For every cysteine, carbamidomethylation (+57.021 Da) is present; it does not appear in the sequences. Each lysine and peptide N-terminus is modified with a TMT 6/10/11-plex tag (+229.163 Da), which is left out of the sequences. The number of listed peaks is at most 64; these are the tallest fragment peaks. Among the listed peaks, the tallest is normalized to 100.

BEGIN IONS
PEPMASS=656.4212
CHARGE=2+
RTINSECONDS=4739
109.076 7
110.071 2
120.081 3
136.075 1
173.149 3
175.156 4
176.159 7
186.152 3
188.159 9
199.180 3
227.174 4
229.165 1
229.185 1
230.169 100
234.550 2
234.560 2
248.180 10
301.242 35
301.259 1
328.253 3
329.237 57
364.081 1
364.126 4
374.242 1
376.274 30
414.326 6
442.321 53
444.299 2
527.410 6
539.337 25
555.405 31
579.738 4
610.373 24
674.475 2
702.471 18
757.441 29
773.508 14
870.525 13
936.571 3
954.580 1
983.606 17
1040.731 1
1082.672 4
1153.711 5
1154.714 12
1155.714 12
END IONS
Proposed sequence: VLIFAYK (99%)
Modified residues: only the fixed ones
Elemental formula: C60[13C]8H108N10[15N]2O13
Error: -6.8 ppm
Share of listed intensity explained: 82%
Backbone bonds with an ion: 6 of 6
Protein match: Tripeptidyl-peptidase 2 (Tpp2, Q64514)
Residues: 1194-1200
Neutral mass: 1310.828 Da
Order taken from the database: none
Assignments:
immonium F: 120.08
immonium Y: 136.08
int. LI-28: 199.18
int. LI: 227.17
cleaved tag: 230.17
a1: 301.24
b1: 329.24
int. LIF: 374.24
y1: 376.27
a2: 414.33
b2: 442.32
a3: 527.41
y2: 539.34
b3: 555.41
y3: 610.37
a4: 674.48
b4: 702.47
y4: 757.44
b5: 773.51
y5: 870.53
b6: 936.57
y6: 983.61

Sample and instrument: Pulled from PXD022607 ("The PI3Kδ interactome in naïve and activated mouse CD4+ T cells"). Biological source: Mus musculus. Recorded for this sample: material: CD4+ T cell blasts; extract: streptavidin affinity purification; mixed: p110δ-AviTag vs control pull-down, unstimulated vs TCR-stimulated. The proteins were cleaved with trypsin. Which instrument and fragmentation? Q Exactive Plus and HCD.